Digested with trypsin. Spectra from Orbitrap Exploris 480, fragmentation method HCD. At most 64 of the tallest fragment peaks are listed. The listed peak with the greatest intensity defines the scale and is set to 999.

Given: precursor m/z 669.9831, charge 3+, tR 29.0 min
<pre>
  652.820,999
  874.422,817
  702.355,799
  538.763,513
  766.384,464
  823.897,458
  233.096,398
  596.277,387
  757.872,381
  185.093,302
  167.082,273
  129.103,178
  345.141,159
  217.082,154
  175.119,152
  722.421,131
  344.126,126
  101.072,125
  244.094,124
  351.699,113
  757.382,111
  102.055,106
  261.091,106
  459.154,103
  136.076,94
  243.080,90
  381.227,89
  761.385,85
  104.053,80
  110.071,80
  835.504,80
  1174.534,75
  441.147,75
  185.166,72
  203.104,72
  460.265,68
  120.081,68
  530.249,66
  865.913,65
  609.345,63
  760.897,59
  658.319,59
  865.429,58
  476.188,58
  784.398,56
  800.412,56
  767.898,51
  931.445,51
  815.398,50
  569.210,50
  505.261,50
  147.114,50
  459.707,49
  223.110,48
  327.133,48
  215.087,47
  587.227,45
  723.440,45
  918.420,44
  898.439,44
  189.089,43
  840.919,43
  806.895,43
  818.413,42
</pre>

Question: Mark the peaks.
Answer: 101.072 is Imm-Q, 102.055 is a1, 104.053 is Imm-M, 175.119 is y1, 189.089 is internal-TD-CO, 217.082 is internal-TD, 233.096 is a2, 243.080 is b2-H2O, 244.094 is internal-DQ, 261.091 is b2, 327.133 is internal-TDQ-H2O, 344.126 is b3-H2O, 345.141 is internal-TDQ, 351.699 is y5^2, 459.154 is b4-H2O, 460.265 is y3, 530.249 is y8-NH3^2, 538.763 is y8^2, 596.277 is y9^2, 652.820 is y10^2, 702.355 is y11^2, 757.382 is y12-H2O^2, 757.872 is y12-NH3^2, 766.384 is y12^2, 823.897 is y13^2, 865.913 is y14-NH3^2, 874.422 is y14^2

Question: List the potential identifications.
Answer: EMTDQVLDQMDLERER 90%